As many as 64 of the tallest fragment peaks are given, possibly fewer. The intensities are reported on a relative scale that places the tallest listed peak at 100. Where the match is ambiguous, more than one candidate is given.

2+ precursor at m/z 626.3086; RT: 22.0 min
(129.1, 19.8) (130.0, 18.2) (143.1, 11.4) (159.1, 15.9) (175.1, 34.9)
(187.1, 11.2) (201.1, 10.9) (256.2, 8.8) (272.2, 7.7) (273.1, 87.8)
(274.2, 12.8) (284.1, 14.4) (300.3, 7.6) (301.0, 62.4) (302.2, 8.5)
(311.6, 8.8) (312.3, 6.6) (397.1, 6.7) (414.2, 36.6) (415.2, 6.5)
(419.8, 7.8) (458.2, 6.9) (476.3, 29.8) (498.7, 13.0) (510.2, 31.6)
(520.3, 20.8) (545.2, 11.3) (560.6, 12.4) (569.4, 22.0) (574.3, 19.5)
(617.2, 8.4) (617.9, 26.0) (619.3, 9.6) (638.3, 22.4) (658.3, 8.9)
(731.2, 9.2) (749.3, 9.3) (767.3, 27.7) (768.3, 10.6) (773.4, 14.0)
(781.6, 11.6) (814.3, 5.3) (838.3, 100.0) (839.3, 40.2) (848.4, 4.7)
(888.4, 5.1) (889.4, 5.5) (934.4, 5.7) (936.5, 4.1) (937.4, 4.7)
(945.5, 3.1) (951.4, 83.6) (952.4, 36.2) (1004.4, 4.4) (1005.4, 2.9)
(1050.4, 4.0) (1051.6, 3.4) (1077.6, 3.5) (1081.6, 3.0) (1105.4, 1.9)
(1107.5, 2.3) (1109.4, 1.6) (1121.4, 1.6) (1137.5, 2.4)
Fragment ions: y(1)+ (175.1); y(4)+ (510.2); y(5)+ (638.3); y(6)+ (767.3); y(7)+ (838.3); y(7)++ (419.8); y(8)+ (951.4); y(8)++ (476.3); y(9)+ (1137.5); y(9)++ (569.4); b(2)+ (301.0); b(3)+ (414.2); b(9)+ (1077.6); y(2)-H2O+ (272.2); y(6)-H2O+ (749.3); b(2)-NH3+ (284.1); b(3)-NH3+ (397.1); b(8)-NH3+ (945.5); a(2)+ (273.1); precursor-H2O++ (617.2); W immonium (159.1); b(3)+ isotope (415.2); y(6)+ isotope (768.3); y(7)+ isotope (839.3); y(8)+ isotope (952.4)
Assignment: NWLAEKGYDR
Probability correct: 99%
Runners-up: none found
Precursor mass error: -1.4 ppm | Intensity explained: 67% | Cleavages seen: 7 of 9 | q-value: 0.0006 | Precursor neutral mass: 1250.603 Da | Stretches of unproven order: G7-D9

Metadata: For digestion, trypsin was used. Spectra were recorded on Orbitrap Fusion using HCD fragmentation. Fragments were measured at unit resolution, so match them within 0.5 m/z.